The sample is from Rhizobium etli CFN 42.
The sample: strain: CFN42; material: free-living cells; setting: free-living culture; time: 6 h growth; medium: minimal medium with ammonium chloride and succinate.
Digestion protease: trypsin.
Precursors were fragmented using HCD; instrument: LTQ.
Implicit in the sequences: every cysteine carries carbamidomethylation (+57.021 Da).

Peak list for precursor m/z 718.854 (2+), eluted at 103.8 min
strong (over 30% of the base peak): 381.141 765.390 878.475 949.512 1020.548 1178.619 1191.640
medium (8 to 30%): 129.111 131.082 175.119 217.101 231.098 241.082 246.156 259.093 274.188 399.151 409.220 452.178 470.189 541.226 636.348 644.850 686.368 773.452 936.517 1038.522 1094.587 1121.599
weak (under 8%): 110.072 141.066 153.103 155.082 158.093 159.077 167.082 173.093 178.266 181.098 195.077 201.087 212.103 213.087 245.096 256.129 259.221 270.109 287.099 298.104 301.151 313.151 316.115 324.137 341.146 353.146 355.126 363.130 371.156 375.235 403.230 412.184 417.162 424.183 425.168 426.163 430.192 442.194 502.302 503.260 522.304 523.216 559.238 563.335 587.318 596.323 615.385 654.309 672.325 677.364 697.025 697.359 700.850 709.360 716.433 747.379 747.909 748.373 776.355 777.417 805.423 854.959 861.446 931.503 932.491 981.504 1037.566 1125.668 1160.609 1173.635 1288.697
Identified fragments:
175.119: y1 +R
246.156: y2 +A
409.220: y3 +Y
522.304: y4 +L
636.348: y5 +N
765.390: y6 +E
878.475: y7 +I
949.512: y8 +A
1020.548: y9 +A
1121.599: y10 +T
1178.619: y11 +G
259.093: b2 +EE
316.115: b3 +G
417.162: b4 +T
559.238: b6 +AA
672.325: b7 +I
158.093: y1-NH3
747.379: y6-H2O
861.446: y7-NH3
931.503: y8-H2O
932.491: y8-NH3
1160.609: y11-H2O
241.082: b2-H2O
298.104: b3-H2O
399.151: b4-H2O
470.189: b5-H2O
541.226: b6-H2O
654.309: b7-H2O
231.098: a2
131.082: internal GT-CO
141.066: internal GT-H2O
155.082: internal TA-H2O
159.077: internal GT
173.093: internal TA
301.151: internal GTAA
Proposed sequence: EEGTAAIENLYAR 99%
Modified residues: none
Bond coverage: 11 of 12
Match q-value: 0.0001
Order taken from the database: none
Probably mixed in: M[Oxidation]PPGTYGTIVEVR, charge 2, m/z 718.37; its peaks: b2 245.096, y2 274.188, y3 403.230, y4 502.302, y5 615.385, y6 716.433, y7 773.452, y8 936.517, y9 1037.566, y10 1094.587, y11 1191.640, y12 1288.697